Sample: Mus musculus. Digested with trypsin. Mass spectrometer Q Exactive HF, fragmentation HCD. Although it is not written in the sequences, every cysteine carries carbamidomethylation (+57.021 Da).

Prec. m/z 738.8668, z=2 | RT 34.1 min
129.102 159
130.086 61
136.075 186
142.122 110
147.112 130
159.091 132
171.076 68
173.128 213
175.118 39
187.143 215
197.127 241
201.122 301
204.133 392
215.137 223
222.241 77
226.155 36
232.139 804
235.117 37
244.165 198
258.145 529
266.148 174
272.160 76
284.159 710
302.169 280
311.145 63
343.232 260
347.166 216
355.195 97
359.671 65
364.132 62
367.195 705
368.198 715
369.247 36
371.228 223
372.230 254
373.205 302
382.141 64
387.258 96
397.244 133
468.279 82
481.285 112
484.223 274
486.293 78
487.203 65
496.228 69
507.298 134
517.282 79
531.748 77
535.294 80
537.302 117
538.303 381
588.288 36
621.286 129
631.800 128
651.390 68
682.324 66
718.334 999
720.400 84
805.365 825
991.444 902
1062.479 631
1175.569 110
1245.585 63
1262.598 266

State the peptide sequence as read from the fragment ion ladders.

A precursor at m/z 738.8668 with charge 2+ means a neutral mass of 1475.719 Da.

y series, C-terminal residue first, counted from water plus a proton (19.018):
y1 175.118: +156.100 = R
y2 232.139: +57.021 = G
y3 347.166: +115.027 = D
y4 484.223: +137.057 = H
y5 621.286: +137.063 = H
y6 718.334: +97.048 = P
y7 805.365: +87.031 = S
y8 991.444: +186.079 = W
y9 1062.479: +71.035 = A
y10 1175.569: +113.090 = L/I
y11 1262.598: +87.029 = S
Beyond the last y ion, up to the whole peptide (MH+): 214.13 = possibly L/I + T (order not shown)

We read the b series from the N-terminus, starting from a proton (1.007):
b2 215.137: +214.130 = possibly L/I + T (order not shown)
b3 302.169: +87.032 = S
b5 486.293: +184.124 = possibly A + L/I (order not shown)
b? 1245.585: +759.292 = an open gap
End of the b ladder to MH+ - H2O: 213.13 = possibly G + R, or N + V (order not shown)

From these steps alone: [214.130]SLAWSPHHDGR. L is written for L/I.

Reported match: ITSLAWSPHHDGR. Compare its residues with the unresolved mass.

The gap of 214.130 is IT, calculated 214.132.
Whole peptide: calculated 1475.727 Da, measured 1475.719.

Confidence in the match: confident
Assignments:
ion	m/z
imm W	159.091
SL-CO internal	173.128
y1	175.118
a2	187.143
b2-H2O	197.127
SL internal	201.122
b2	215.137
y2	232.139
PH internal	235.117
SLA internal	272.160
b3-H2O	284.159
b3	302.169
y3	347.166
y6++	359.671
TSLA internal	373.205
b4-H2O	397.244
b5-H2O	468.279
y4	484.223
b5	486.293
PHHD internal	487.203
y8++	496.228
y9++	531.748
y10++	588.288
y5	621.286
y11++	631.800
y12++	682.324
y6	718.334
y7	805.365
y8	991.444
y9	1062.479
y10	1175.569
b11	1245.585
y11	1262.598